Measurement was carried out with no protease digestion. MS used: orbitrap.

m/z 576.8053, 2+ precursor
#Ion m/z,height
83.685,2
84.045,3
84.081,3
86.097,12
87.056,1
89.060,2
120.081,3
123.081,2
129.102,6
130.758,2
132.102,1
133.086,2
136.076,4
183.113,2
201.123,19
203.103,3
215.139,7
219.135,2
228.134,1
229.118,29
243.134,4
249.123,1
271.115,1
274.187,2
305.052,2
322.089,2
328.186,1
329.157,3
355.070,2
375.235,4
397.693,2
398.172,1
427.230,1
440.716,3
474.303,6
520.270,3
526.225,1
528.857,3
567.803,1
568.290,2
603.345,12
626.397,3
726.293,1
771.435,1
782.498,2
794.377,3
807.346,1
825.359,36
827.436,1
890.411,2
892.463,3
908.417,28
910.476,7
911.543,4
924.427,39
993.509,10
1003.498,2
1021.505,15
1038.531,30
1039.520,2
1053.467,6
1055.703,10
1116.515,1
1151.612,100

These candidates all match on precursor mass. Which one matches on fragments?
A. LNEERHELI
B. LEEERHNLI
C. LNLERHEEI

B fits best. Matches (b and y ions) = 6 for A, 9 for B and 6 for C.

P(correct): 0.99
Peak assignments:
b7: 908.42
b8: 1021.51
imm(L/I): 86.10
a8: 993.51
y7: 910.48
a2: 215.14
b2: 243.13
b6: 794.38
y7-H2O: 892.46
y8++: 520.27
imm(E-H2O): 84.05
y8: 1039.52
b8-H2O: 1003.50
b7-H2O: 890.41
precursor-NH3++: 568.29
b6++: 397.69
imm(N): 87.06
y1: 132.10
precursor-H2O++: 567.80